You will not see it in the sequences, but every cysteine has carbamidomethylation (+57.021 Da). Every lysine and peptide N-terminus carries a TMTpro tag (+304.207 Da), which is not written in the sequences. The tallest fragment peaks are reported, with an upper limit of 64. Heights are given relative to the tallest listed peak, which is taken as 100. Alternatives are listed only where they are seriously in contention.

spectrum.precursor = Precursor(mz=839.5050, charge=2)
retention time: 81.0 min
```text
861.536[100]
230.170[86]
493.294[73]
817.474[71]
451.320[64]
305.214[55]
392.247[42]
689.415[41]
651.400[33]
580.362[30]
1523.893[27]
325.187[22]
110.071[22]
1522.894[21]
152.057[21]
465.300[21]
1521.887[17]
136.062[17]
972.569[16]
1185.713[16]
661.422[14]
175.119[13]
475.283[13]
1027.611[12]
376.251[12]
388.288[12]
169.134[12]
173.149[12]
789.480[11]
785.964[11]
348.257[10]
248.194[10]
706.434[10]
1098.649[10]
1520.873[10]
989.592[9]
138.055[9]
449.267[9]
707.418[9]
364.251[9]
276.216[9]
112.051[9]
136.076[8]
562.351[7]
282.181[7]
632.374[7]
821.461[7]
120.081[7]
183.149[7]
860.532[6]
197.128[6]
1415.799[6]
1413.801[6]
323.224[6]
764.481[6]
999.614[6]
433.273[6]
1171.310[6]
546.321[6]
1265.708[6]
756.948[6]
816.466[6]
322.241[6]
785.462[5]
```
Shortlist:
#1 STPVQPLAEK, very strong, 99%
Molecular formula: C63[13C]14H130N14[15N]4O22; Monoisotopic mass: 1676.9958 Da; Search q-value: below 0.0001; Protein match: Palladin (PALLD, Q8WX93); Protein positions: 99-108; Taxon: Homo sapiens; Neutral mass: 1676.995 Da; Residues whose order the peaks leave open: P3-V4
Labelled peaks:
internal PV-CO 169.134
internal PV 197.128
internal PLA 282.181
tag ion 305.214
internal PVQ 325.187
a1 364.251
b1 392.247
y1 451.320
a2 465.300
b2-H2O 475.283
b2 493.294
a3 562.351
y2 580.362
y3 651.400
a4 661.422
b4 689.415
y4 764.481
a5 789.480
b5 817.474
y5 861.536
y6-NH3 972.569
y6 989.592
a7 999.614
b7 1027.611
b8 1098.649
y8 1185.713

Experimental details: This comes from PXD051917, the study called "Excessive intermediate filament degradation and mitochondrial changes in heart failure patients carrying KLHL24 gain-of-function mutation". The material is from Homo sapiens. The digest was prepared with trypsin. The fragmentation method was HCD, and the measurements were made on Orbitrap Exploris 480.